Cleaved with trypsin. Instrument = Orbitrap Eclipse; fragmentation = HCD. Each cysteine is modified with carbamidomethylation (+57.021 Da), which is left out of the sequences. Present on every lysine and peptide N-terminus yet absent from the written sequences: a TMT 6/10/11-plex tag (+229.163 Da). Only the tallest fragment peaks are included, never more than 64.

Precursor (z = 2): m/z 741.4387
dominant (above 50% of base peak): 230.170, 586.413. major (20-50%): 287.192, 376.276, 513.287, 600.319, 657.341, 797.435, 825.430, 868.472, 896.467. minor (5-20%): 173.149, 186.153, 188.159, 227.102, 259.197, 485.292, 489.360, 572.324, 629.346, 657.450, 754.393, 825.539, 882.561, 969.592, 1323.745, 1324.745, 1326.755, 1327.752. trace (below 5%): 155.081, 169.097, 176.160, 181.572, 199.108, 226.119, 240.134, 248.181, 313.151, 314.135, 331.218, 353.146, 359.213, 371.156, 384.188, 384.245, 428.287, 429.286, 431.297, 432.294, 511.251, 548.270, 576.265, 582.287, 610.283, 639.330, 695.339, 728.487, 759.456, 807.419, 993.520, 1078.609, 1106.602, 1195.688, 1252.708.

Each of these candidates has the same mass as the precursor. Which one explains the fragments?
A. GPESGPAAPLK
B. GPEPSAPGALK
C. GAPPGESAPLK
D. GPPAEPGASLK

GPESGPAAPLK, choice A. Matched b and y ions stand at 19 for A, 10 for B, 10 for C and 7 for D.

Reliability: high
Explained peaks: {"intact tag": 230.17, "y3": 586.41, "y1": 376.28, "b7": 825.43, "a7": 797.44, "b8": 896.47, "b5": 657.34, "b3": 513.29, "b1": 287.19, "a8": 868.47, "b4": 600.32, "y4": 657.45, "a1": 259.20, "a4": 572.32, "y6": 825.54, "internal PE": 227.10, "y7": 882.56, "b6": 754.39, "a5": 629.35, "y2": 489.36, "y8": 969.59, "internal PES": 314.14, "y10": 1195.69, "b5-H2O": 639.33, "internal PA": 169.10, "internal PE-CO": 199.11, "internal PESG": 371.16, "y5": 728.49, "b2": 384.25, "internal GPA": 226.12, "b10": 1106.60, "internal SGPA": 313.15, "internal PAA": 240.13, "b7-H2O": 807.42, "a10": 1078.61, "b9": 993.52, "internal GP": 155.08}